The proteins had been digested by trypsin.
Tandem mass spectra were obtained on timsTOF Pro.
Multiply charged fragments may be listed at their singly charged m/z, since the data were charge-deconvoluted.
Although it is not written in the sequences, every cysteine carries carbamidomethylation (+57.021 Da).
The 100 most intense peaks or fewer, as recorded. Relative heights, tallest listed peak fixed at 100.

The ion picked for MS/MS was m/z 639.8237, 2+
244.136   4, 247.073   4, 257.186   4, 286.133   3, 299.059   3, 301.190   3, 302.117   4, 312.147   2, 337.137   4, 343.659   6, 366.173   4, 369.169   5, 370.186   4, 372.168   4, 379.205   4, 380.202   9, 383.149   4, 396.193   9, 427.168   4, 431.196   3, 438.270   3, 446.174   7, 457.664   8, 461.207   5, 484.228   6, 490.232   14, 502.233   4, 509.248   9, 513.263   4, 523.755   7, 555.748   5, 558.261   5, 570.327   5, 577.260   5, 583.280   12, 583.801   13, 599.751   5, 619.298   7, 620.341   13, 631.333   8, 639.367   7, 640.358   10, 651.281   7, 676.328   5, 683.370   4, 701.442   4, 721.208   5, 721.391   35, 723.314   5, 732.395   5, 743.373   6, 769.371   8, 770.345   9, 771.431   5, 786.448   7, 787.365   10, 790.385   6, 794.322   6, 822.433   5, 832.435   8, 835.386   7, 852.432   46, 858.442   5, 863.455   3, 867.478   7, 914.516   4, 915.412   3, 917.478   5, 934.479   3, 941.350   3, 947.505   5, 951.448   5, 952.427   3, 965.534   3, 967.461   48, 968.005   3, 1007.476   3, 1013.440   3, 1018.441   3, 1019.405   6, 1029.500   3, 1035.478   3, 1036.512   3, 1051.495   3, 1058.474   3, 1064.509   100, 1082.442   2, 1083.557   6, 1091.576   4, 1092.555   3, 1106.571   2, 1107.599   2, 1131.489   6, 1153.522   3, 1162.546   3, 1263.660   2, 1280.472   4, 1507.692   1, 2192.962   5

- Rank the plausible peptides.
  ITPDMTLQTMK
Probability correct: 0.99

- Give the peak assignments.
  247.073 -> internal DM, 379.205 -> y3, 461.207 -> internal DMTL, 484.228 -> y8++, 490.232 -> y4-NH3, 523.755 -> y9-H2O++, 558.261 -> b5, 583.280 -> y10++, 620.341 -> y5, 721.391 -> y6, 852.432 -> y7, 967.461 -> y8, 1064.509 -> y9

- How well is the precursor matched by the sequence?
  The deviation from the calculated m/z of 639.8252 is -2.4 ppm.